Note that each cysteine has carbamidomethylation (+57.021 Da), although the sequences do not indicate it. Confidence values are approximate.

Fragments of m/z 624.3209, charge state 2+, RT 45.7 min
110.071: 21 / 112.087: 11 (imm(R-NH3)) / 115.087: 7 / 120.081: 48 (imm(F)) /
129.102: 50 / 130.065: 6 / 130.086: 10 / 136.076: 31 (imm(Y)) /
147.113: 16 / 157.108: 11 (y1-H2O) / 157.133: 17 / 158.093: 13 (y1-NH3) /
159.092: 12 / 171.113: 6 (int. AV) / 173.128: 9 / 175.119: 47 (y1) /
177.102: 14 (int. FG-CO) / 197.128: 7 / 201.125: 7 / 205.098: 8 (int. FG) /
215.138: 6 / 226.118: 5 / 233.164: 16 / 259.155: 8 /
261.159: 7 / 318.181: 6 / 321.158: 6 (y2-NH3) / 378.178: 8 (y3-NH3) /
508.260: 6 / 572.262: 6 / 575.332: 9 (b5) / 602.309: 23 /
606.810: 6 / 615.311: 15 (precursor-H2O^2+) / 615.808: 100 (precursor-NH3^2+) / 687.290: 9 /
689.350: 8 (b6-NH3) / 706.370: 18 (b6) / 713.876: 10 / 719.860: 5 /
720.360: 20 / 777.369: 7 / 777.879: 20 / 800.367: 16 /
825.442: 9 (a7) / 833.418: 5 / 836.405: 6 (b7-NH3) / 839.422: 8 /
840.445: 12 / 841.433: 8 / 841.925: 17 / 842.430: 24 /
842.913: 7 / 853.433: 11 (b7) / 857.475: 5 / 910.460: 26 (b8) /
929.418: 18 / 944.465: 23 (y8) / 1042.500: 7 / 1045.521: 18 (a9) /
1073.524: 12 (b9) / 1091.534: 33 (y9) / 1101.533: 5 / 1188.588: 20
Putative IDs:
  RFTAVMFGYR	very strong
PTMs: none | Calculated mass: 1246.6281 Da | Error: -0.7 ppm | Matched intensity: 51% | Organism: Mus musculus | Neutral mass: 1246.627 Da | Order not shown by the fragments: T3-V5

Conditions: The study's record names Homo sapiens and Mus musculus. Conditions of this sample: strain: C57BL/6; material: cerebellum; genotype: Sacs knockout; extract: whole tissue lysate (8 M urea); method: Orbitrap Exploris 480. Protease: trypsin. The peptide ions were fragmented by HCD.